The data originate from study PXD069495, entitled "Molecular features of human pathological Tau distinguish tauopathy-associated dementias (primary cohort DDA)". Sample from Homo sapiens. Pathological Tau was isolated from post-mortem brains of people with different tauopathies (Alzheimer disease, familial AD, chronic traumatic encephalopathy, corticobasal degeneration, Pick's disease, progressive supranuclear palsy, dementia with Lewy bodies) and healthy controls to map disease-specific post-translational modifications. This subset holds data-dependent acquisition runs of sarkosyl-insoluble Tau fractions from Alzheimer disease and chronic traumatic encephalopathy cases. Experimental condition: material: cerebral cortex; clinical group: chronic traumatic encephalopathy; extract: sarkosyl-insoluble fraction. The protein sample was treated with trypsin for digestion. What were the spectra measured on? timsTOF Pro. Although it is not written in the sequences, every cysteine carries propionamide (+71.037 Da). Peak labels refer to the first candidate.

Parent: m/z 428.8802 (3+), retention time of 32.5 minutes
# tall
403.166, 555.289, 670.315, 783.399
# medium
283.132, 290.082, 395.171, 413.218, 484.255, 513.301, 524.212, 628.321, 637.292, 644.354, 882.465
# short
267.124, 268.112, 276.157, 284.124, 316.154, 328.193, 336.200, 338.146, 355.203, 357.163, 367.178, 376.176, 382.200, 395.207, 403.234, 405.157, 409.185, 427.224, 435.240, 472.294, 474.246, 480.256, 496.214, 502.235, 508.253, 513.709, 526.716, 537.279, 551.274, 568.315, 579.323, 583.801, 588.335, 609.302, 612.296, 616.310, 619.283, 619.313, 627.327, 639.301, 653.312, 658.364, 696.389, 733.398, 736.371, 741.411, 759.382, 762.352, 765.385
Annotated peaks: y2 (276.157), y3 (413.218), y4 (484.255), y5 (555.289), y6 (670.315), y7 (783.399), y8 (882.465), b2 (290.082), b3 (403.166), b4 (502.235), y3-H2O (395.207), y5-H2O (537.279), y7-H2O (765.385), internal-AHE (338.146), internal-DAAH (395.171), internal-AAHE (409.185)
Possible peptides: {"CDLVLDAAHEK": "99%"}
Modified residues: only the fixed ones
Formula: C54H89N15O19S
Theoretical neutral mass: 1283.6180 Da
Error: +0.6 ppm
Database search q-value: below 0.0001
Protein match: Ataxin-2 (ATXN2, Q99700)
Location: 301-311
Organism: Homo sapiens
Measured neutral mass: 1283.619 Da